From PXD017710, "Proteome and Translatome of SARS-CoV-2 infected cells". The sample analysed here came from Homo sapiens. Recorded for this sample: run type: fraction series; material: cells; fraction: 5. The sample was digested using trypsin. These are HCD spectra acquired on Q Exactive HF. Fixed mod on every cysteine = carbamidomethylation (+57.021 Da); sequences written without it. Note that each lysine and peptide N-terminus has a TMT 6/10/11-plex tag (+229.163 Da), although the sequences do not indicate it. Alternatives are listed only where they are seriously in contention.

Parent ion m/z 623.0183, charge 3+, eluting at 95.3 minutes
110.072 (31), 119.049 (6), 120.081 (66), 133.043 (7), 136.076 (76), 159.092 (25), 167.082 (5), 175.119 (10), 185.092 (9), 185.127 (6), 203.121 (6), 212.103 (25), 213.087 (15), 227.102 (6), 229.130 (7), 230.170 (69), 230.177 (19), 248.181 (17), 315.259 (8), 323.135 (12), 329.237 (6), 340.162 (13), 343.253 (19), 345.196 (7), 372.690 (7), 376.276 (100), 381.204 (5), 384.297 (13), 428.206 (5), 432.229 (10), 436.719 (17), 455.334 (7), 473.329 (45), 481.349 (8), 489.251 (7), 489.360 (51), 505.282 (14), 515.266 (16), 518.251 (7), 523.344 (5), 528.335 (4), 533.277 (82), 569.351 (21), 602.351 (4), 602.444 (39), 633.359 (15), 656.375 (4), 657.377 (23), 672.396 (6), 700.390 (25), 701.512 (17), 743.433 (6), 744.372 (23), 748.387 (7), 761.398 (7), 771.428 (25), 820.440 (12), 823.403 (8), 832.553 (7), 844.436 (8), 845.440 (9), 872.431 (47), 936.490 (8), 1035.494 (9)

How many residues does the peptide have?
It has 12 residues.

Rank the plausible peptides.
DSTPNQYMVLIK
Match confidence: 99%
Not ruled out: none found

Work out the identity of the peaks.
376.276 (y1) | 489.360 (y2) | 602.444 (y3) | 701.512 (y4) | 832.553 (y5) | 345.196 (b1) | 432.229 (b2) | 533.277 (b3) | 744.372 (b5) | 872.431 (b6) | 1035.494 (b7) | 515.266 (b3-H2O) | 505.282 (a3) | 844.436 (a6) | 212.103 (int. PN) | 340.162 (int. PNQ) | 136.076 (imm(Y)) | 230.170 (tag ion)